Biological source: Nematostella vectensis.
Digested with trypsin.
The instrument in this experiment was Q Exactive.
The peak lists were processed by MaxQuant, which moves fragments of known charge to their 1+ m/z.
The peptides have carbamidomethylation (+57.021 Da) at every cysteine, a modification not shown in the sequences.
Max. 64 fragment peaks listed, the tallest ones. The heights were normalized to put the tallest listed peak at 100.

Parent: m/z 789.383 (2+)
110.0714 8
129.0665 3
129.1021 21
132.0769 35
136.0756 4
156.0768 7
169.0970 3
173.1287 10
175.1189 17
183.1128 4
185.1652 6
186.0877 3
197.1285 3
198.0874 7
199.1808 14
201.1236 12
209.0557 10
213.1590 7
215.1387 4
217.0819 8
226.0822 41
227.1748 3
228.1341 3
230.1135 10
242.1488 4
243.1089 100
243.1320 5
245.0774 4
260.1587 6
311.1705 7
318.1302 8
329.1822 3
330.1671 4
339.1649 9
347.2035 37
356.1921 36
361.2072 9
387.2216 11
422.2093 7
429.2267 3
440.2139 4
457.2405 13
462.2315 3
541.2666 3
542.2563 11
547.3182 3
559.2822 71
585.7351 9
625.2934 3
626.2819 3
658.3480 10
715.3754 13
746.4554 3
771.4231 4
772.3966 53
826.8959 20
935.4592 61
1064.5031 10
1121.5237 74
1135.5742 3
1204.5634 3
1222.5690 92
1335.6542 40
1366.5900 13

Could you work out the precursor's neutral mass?
Result 1576.751 Da; calc: (m/z − 1.00728) × 2.

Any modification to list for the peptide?
No modification to report.

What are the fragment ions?
175.1189 y1 +R | 347.2035 y3 +TA | 462.2315 y4 +D | 559.2822 y5 +P | 658.3480 y6 +V | 715.3754 y7 +G | 772.3966 y8 +G | 935.4592 y9 +Y | 1064.5031 y10 +E | 1121.5237 y11 +G | 1222.5690 y12 +T | 1335.6542 y13 +L | 243.1089 b2 +NQ | 356.1921 b3 +L | 457.2405 b4 +T | 542.2563 y5-NH3 | 1204.5634 y12-H2O | 226.0822 b2-NH3 | 339.1649 b3-NH3 | 440.2139 b4-NH3 | 625.2934 b6-H2O | 626.2819 b6-NH3 | 197.1285 int(VP) | 215.1387 int(LT) | 217.0819 int(DT) | 242.1488 int(QL) | 311.1705 int(GGVP) | 136.0756 immonium Y

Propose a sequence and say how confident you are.
#1 NQLTGEYGGVPDTAR, 0.99

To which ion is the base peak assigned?
It is b2 at m/z 243.1089: the first 2 residues (NQ), charge 1+.

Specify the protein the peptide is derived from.
aconitate hydratase (NEMVEDRAFT_v1g179073, A7RKR4), residues 537 to 551.